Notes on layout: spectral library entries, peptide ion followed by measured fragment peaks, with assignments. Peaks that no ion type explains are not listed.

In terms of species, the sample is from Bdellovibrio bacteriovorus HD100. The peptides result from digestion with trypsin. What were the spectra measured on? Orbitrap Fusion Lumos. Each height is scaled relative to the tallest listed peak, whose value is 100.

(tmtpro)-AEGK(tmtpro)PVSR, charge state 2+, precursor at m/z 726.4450
```text
262.151 ... 6 [y2]
305.214 ... 13 [cleaved tag]
348.257 ... 7 [a1]
376.251 ... 23 [b1]
445.790 ... 3 [y5++]
458.272 ... 34 [y4]
474.301 ... 25 [y6++]
477.301 ... 3 [a2]
497.812 ... 10 [b4++]
505.294 ... 21 [b2]
562.316 ... 3 [b3]
595.873 ... 10 [b6++]
639.385 ... 7 [b7++]
717.439 ... 20 [p-H2O++]
717.932 ... 100 [p-NH3++]
890.571 ... 3 [y5]
930.563 ... 5 [y6-NH3]
947.596 ... 56 [y6]
966.625 ... 5 [a4]
994.618 ... 16 [b4]
1059.614 ... 6 [y7-NH3]
1076.639 ... 22 [y7]
1190.734 ... 4 [b6]
```
Certainty: 0.99

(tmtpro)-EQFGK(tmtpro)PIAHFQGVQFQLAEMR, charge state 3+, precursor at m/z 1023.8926
```text
305.214 ... 36 [cleaved tag]
306.160 ... 73 [y2]
434.257 ... 51 [b1]
435.201 ... 17 [y3]
506.239 ... 15 [y4]
562.313 ... 21 [b2]
599.859 ... 92 [b5++]
619.322 ... 14 [y5]
704.925 ... 43 [b7++]
705.428 ... 65 [b7++ 13C]
709.384 ... 41 [b3]
740.446 ... 85 [b8++]
808.975 ... 75 [b9++]
809.474 ... 81 [b9++ 13C]
894.450 ... 30 [y7]
975.051 ... 19 [b12++]
1153.135 ... 15 [b15-H2O++]
1178.591 ... 57 [y10]
1179.596 ... 72 [y10 13C]
1198.712 ... 36 [b5]
1306.653 ... 60 [y11]
1307.659 ... 69 [y11 13C]
1318.721 ... 16 [y20++]
1453.720 ... 64 [y12]
1454.731 ... 84 [y12 13C]
1590.776 ... 43 [y13]
1591.789 ... 57 [y13 13C]
1661.832 ... 11 [y14]
1871.969 ... 45 [y16]
1872.961 ... 100 [y16 13C]
```
Certainty: 0.99

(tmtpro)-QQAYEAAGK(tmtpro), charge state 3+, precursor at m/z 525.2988
```text
136.075 ... 44 [Y immonium]
293.112 ... 18 [int(YE)]
305.215 ... 12 [cleaved tag]
364.150 ... 8 [int(AYE)]
433.273 ... 32 [b1]
451.320 ... 27 [y1]
508.341 ... 84 [y2]
561.334 ... 52 [b2]
579.378 ... 39 [y3]
632.368 ... 100 [b3]
650.418 ... 34 [y4]
767.435 ... 8 [a4]
795.435 ... 17 [b4]
924.474 ... 10 [b5]
```
Certainty: 0.99